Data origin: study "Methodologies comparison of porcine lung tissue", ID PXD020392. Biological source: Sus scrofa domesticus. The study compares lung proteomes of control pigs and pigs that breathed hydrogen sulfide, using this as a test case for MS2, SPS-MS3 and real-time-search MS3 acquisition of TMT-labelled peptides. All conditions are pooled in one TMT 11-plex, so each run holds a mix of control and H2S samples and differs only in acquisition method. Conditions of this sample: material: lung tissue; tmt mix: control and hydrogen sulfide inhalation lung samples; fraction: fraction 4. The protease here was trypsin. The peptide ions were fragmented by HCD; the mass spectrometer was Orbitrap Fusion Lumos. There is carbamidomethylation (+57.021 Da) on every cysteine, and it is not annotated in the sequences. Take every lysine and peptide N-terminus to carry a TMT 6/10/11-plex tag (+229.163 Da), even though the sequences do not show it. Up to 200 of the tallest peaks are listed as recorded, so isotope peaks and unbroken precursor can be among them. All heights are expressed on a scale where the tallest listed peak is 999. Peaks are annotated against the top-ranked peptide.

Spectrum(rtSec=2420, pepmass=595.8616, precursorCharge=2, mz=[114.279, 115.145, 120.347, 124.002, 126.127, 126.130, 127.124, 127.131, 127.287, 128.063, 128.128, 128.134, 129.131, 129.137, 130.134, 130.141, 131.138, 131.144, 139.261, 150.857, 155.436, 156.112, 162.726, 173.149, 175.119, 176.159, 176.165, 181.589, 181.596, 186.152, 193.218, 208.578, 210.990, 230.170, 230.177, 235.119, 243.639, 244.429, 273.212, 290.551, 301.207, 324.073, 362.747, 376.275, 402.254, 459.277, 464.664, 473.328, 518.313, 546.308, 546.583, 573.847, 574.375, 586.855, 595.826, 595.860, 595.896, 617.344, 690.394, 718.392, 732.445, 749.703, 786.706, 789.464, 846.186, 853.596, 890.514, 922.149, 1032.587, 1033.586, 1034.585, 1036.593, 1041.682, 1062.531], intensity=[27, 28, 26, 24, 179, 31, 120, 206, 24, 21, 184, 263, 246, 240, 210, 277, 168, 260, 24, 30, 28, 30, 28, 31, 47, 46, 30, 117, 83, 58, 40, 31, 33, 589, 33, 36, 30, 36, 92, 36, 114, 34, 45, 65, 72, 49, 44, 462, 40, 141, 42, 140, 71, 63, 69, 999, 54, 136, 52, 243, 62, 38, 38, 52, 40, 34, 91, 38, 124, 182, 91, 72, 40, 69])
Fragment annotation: y1 +K at 376.275; y2 +P at 473.328; y3 +T at 574.375; y5 +SA at 732.445; y6 +G at 789.464; y7 +T at 890.514; b1 +A at 301.207; b2 +T at 402.254; b3 +G at 459.277; b4 +S at 546.308; b5 +A at 617.344; b6 +T at 718.392; a1 at 273.212; a4 at 518.313; a6 at 690.394; p-H2O++ at 586.855; p++ at 595.860; intact tag at 230.170; reporter ion at 126.127; reporter ion at 126.130; reporter ion at 127.124; reporter ion at 127.131; reporter ion at 128.128; reporter ion at 128.134; reporter ion at 129.131; reporter ion at 129.137; reporter ion at 130.134; reporter ion at 130.141; reporter ion at 131.138; reporter ion at 131.144
Call: ATGSATPK
Reliability: 0.99
Calculated mass: 1189.7072 Da
Matched intensity: 73%
Backbone bonds with an ion: 7 of 7
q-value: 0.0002
Observed mass: 1189.709 Da